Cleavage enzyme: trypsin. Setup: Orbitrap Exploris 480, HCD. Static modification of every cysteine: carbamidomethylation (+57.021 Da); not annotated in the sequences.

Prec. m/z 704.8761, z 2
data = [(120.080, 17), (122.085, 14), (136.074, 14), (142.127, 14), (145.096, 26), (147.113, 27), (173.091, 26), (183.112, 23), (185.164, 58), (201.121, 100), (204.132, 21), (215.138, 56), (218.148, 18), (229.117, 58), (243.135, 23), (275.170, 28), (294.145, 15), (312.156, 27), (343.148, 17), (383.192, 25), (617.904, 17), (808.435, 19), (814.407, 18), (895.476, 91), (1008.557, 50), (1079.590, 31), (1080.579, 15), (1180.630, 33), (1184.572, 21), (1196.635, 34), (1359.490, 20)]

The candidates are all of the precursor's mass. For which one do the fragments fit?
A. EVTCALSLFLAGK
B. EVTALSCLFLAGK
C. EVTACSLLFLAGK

EVTALSCLFLAGK, choice B.

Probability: 0.99
Annotation:
F immonium: 120.080
int. TA-CO: 145.096
y1+: 147.113
int. TA: 173.091
a2+: 201.121
y2+: 204.132
b2+: 229.117
y3+: 275.170
b3-H2O+: 312.156
b4-H2O+: 383.192
y7+: 808.435
y8+: 895.476
y9+: 1008.557
y10+: 1079.590
y11+: 1180.630